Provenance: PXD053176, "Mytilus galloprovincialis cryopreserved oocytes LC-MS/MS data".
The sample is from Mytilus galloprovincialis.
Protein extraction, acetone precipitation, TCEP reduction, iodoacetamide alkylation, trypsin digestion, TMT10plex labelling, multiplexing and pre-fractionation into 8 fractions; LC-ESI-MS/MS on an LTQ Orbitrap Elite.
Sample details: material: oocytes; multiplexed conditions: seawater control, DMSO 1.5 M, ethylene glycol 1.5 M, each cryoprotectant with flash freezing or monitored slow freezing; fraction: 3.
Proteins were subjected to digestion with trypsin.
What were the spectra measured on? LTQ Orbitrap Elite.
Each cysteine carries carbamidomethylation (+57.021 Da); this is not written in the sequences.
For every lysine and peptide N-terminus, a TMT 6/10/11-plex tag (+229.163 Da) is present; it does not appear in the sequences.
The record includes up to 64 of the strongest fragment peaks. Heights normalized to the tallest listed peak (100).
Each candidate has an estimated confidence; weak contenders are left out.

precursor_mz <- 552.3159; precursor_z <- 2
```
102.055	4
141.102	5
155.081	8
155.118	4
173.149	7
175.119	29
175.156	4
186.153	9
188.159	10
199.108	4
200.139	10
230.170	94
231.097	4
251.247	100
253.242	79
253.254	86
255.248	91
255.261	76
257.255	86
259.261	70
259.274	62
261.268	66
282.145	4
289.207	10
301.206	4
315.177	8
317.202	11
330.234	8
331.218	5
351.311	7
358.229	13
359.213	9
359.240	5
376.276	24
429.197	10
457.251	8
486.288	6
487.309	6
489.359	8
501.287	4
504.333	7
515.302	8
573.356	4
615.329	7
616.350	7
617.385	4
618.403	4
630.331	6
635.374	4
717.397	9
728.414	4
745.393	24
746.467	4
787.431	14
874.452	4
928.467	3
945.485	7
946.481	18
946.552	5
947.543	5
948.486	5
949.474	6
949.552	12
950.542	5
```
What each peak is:
230.17  cleaved tag
175.12  y1
745.39  b5
787.43  y7
317.20  b1
289.21  a1
717.40  a5
515.30  b3
616.35  b4
487.31  a3
359.24  y3
102.06  immonium E
Top hit: SPTTEIAR
Confidence: fairly confident, 90%
Modified residues: only the fixed ones
Chemical formula: C44[13C]4H83N12[15N]O16
Calculated mass: 1102.6185 Da
Precursor mass error: -1.2 ppm
Bond coverage: 5 of 7
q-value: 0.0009
Protein: Uncharacterized protein (MGAL_10B031133, A0A8B6DJA5)
Species: Mytilus galloprovincialis
Precursor neutral mass: 1102.617 Da
Order not shown by the fragments: P2-T3, I6-A7